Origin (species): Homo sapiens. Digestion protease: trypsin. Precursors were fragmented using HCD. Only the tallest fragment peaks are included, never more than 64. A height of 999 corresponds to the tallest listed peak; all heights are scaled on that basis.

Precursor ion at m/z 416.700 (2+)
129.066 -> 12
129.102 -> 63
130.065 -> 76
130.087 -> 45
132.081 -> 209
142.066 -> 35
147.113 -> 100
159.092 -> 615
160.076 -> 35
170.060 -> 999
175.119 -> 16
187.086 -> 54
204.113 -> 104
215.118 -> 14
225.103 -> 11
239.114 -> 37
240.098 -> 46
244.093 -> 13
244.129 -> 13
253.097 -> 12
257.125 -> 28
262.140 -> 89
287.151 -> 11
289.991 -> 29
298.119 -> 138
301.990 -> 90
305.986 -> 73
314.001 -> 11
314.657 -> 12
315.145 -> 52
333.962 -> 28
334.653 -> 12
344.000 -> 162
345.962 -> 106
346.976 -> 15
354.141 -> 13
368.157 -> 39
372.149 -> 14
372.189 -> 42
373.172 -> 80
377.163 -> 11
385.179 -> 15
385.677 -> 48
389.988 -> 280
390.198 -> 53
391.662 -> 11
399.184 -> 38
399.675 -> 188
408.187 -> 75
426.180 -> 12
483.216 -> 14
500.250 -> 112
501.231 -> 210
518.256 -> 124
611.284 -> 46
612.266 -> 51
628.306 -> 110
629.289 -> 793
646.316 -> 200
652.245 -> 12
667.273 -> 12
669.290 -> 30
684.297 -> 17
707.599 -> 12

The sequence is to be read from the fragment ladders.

The neutral mass calculated from the precursor m/z 416.700 and charge 2+ is 831.385 Da.

The y series is read from the C-terminus and starts from water plus a proton (19.018):
y1 147.113: +128.095 = K
y2 262.140: +115.027 = D
y3 390.198: +128.058 = Q
y4 518.256: +128.058 = Q
y5 646.316: +128.060 = Q
Gap between the last y ion and the whole peptide (MH+): 186.08 = W

Match = WQQQDK, mass (calc.) = 831.388 Da.

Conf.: firm, 99%
Annotation: 629.29 [y5-NH3] | 159.09 [immonium W] | 501.23 [y4-NH3] | 646.32 [y5] | 298.12 [b2-NH3] | 518.26 [y4] | 500.25 [y4-H2O] | 628.31 [y5-H2O] | 147.11 [y1] | 262.14 [y2] | 373.17 [y3-NH3] | 408.19 [parent-NH3^2] | 129.10 [y1-H2O] | 390.20 [y3] | 315.15 [b2] | 130.09 [y1-NH3] | 372.19 [y3-H2O] | 257.13 [int QQ] | 372.15 [int QQD] | 244.09 [int QD] | 244.13 [y2-H2O] | 314.66 [y5-H2O^2] | 426.18 [b3-NH3] | 287.15 [a2]